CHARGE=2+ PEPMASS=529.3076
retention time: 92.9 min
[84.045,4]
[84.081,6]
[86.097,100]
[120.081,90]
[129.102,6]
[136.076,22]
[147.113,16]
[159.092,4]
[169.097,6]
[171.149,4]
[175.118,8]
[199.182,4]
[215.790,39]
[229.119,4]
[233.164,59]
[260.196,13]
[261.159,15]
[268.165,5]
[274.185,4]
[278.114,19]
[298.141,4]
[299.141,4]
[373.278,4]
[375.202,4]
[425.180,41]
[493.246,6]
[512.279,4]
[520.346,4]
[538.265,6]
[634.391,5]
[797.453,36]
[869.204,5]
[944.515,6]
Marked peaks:
m/z 147.11: y1 +K
m/z 260.20: y2 +I
m/z 373.28: y3 +L
m/z 520.35: y4 +F
m/z 634.39: y5 +N
m/z 797.45: y6 +Y
m/z 944.52: y7 +F
m/z 261.16: b2 +LF
m/z 538.27: b4 +YN
m/z 129.10: y1-H2O
m/z 233.16: a2
m/z 278.11: int YN
m/z 375.20: int NFL
m/z 425.18: int FYN
m/z 84.08: immonium K-NH3
m/z 86.10: immonium L/I
m/z 120.08: immonium F
m/z 136.08: immonium Y
Proposed sequence: LFYNFLIK, probability 99%
PTMs: none | Formula: C55H80N10O11 | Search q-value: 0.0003 | Source protein: Dienelactone hydrolase family protein (IGS65_000375, A0AAX1K3P4) | Location: 217-224

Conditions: Sample from Streptococcus mutans serotype C. Bligh and Dyer protein extraction, trypsin/Lys-C digestion, nanoLC on C18 with a 260 min gradient, Q Exactive HF Orbitrap, label-free, data-dependent acquisition. Experimental condition: material: cytoplasmic membrane; medium: Terleckyj defined medium; genotype: sfp deletion. Protease for the digest: trypsin. Tandem mass spectra were obtained on Q Exactive HF.